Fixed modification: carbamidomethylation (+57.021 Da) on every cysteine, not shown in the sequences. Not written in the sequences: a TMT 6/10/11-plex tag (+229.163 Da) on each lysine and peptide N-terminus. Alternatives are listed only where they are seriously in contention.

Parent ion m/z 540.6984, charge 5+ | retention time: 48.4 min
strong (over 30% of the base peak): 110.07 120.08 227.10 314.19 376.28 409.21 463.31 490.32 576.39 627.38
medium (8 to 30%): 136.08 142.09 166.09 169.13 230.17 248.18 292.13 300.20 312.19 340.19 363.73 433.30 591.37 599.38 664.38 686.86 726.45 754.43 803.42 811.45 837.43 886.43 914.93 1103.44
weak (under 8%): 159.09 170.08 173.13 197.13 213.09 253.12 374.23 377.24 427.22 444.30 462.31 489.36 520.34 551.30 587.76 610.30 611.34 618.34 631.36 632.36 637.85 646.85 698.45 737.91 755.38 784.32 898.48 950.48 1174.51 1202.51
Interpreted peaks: [(376.28, "y1 +K"), (463.31, "y2 +S"), (576.39, "y3 +I"), (664.38, "y10(2+)"), (377.24, "b1 +F"), (490.32, "b2 +L"), (627.38, "b3 +H"), (314.19, "b3(2+)"), (726.45, "b4 +V"), (363.73, "b4(2+)"), (686.86, "b10(2+)"), (755.38, "b11(2+) +H"), (886.43, "b13(2+) +FD"), (914.93, "b14(2+) +G"), (610.30, "b14(3+)"), (599.38, "a3"), (169.13, "internal-VP-CO"), (197.13, "internal-VP"), (213.09, "internal-PD"), (110.07, "Imm-H"), (120.08, "Imm-F"), (230.17, "tag ion")]
Leading candidate: FLHVPDTFEGHFDGVPVISK, very strong, 99%
PTMs: only the fixed ones
Formula: C122[13C]8H193N27[15N]2O33
Mass error: +1.2 ppm
Share of listed intensity explained: 58%
Backbone bonds with an ion: 11 of 19
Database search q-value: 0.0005
Protein's organism: Homo sapiens

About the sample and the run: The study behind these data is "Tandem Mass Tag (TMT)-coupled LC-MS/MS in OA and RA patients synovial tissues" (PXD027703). The analysed material came from Homo sapiens. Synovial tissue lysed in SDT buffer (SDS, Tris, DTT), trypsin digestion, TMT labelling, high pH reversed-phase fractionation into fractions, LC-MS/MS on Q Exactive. Digestion was done with trypsin. These are HCD spectra acquired on Q Exactive.